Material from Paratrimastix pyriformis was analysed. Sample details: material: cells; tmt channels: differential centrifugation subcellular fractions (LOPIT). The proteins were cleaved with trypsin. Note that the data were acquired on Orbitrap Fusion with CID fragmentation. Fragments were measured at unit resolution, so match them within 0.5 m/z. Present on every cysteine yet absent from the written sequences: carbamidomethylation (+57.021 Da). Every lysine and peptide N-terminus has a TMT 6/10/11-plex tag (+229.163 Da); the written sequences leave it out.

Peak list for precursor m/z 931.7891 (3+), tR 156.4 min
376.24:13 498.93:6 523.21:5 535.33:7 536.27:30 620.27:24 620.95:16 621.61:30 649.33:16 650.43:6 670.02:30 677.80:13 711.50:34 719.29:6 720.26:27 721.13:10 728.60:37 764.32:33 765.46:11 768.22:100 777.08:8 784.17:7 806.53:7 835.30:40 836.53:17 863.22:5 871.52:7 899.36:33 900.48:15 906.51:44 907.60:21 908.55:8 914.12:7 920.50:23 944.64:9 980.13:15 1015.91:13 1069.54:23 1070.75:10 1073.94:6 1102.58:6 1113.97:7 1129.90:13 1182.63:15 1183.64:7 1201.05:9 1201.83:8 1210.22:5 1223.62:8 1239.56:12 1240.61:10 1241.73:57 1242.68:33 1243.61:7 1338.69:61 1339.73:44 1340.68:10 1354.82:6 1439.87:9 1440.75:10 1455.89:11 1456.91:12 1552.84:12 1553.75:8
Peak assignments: {"y1": 376.24, "y7^2+": 535.33, "y2": 536.27, "b8^2+": 620.27, "y3": 649.33, "y3 isotope": 650.43, "b9^2+": 670.02, "y10^2+": 677.80, "b10-18^2+": 711.50, "y11-18^2+": 719.29, "b10^2+": 720.26, "y11^2+": 728.60, "y4": 764.32, "y4 isotope": 765.46, "b11-18^2+": 768.22, "b11^2+": 777.08, "b4": 784.17, "y13^2+": 806.53, "y5": 835.30, "b13^2+": 863.22, "b5 or y14^2+": 899.36, "y6": 906.51, "y6 isotope": 907.60, "b14^2+": 944.64, "b15^2+": 980.13, "b16^2+": 1015.91, "y7": 1069.54, "b18^2+": 1129.90, "b7": 1182.63, "b7 isotope": 1183.64, "y9-18": 1223.62, "b8": 1239.56, "b8 isotope": 1240.61, "y9": 1241.73, "y9 isotope": 1242.68, "b9": 1338.69, "b9 isotope": 1339.73, "y10": 1354.82, "b10": 1439.87, "y11": 1455.89, "y11 isotope": 1456.91, "b11": 1552.84, "b11 isotope": 1553.75}
Possible sequences:
- EFDYDPWGVTLN[Deamidated]GYAADLCK (90%)
Modifications: deamidation on N12
Formula: C122[13C]8H187N25[15N]2O39S
Calculated mass: 2792.3409 Da
Share of listed intensity explained: 81%
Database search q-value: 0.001
Observed mass: 2792.345 Da
Order taken from the database: E1-Y4, D5-W7, N12-G13